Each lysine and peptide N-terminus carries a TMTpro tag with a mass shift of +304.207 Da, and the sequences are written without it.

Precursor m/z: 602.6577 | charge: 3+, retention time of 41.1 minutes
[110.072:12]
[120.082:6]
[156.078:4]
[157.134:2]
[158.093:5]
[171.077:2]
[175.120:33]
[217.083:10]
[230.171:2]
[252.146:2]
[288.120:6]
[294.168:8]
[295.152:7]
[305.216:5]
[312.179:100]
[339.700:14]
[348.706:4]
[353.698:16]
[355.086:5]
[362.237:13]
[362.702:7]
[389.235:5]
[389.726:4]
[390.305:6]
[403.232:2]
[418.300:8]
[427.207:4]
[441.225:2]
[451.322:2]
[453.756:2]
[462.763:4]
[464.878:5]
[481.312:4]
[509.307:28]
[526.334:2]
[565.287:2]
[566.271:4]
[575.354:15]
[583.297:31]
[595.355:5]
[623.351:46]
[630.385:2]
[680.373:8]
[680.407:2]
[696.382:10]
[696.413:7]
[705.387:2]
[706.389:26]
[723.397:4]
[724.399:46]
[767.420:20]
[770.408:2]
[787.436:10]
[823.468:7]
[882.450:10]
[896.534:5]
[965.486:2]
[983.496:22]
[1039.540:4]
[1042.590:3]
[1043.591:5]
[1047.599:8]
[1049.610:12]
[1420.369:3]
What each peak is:
175.12: y(1) +R
312.18: y(2) +H
427.21: y(3) +D
583.30: y(5) +GV
696.38: y(6) +I
767.42: y(7) +A
882.45: y(8) +D
983.50: y(9) +T
362.24: b(1) +G
509.31: b(2) +F
623.35: b(3) +N
724.40: b(4) +T
823.47: b(5) +V
1039.54: b(7) +TD
158.09: y(1)-NH3
294.17: y(2)-H2O
295.15: y(2)-NH3
565.29: y(5)-H2O
566.27: y(5)-NH3
965.49: y(9)-H2O
706.39: b(4)-H2O
481.31: a(2)
595.36: a(3)
217.08: int TD
288.12: int TDA
110.07: imm. H
120.08: imm. F
305.22: cleaved tag
Potential peptides:
1. GFNTVTDAIGVDHR [0.99]
Modified residues: only the fixed ones
Molecular formula: C72[13C]7H125N21[15N]2O25
Calculated monoisotopic mass: 1804.9393 Da
Error: +6.6 ppm
Share of listed intensity explained: 72%
Organism: Mus musculus

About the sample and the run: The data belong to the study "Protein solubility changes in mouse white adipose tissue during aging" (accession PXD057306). The sample analysed here came from Mus musculus. Sample conditions: run type: fraction series; material: white adipose tissue; fraction: basic pH reverse phase fraction 34. Digestion: trypsin. The mass spectrometer used was Q Exactive HF, with HCD as the fragmentation method.